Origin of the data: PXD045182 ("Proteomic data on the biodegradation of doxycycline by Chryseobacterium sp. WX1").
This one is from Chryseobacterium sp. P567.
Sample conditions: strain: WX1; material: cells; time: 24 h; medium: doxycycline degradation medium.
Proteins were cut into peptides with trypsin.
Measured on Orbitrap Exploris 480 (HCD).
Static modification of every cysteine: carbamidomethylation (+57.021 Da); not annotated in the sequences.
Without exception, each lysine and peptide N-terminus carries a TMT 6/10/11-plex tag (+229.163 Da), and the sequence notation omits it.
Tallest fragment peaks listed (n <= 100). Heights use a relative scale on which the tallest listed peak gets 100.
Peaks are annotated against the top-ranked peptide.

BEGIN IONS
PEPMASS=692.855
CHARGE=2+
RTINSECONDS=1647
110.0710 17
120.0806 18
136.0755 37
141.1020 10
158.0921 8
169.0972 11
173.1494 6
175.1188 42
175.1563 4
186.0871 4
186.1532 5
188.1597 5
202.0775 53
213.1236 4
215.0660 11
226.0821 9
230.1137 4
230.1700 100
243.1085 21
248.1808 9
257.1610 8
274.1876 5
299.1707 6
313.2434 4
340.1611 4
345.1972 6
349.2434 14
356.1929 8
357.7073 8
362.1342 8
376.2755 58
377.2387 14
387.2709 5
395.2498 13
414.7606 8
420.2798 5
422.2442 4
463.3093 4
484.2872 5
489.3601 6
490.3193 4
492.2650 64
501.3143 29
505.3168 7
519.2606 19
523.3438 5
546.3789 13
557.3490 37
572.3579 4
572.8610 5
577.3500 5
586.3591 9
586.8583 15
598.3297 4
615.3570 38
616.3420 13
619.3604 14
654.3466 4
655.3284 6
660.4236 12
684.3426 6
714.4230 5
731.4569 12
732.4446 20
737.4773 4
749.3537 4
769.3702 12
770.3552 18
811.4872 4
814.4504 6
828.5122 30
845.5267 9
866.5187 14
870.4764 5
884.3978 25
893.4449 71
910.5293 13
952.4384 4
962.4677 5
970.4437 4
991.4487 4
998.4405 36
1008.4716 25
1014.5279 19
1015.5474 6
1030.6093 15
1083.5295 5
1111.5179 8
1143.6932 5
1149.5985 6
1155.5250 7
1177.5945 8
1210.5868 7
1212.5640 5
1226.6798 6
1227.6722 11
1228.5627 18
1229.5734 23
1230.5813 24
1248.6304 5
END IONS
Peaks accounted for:
175.1188: y1
274.1876: y2
387.2709: y3
501.3143: y4
615.3570: y5
893.4449: y7
1008.4716: y8
377.2387: b1
492.2650: b2
655.3284: b3
770.3552: b4
884.3978: b5
998.4405: b6
1111.5179: b7
1210.5868: b8
158.0921: y1-17
257.1610: y2-17
484.2872: y4-17
598.3297: y5-17
991.4487: y8-17
349.2434: a1
970.4437: a6
1083.5295: a7
684.3426: parent-17^2
120.0806: F immonium
136.0755: Y immonium
230.1700: whole tag
Proposed peptide: FN[+0.9840]YDNNIVR
Match probability: 99%
Modifications: deamidation on N2; Cleavages seen: 8 of 8; Neutral mass: 1383.695 Da; Stretches of unproven order: none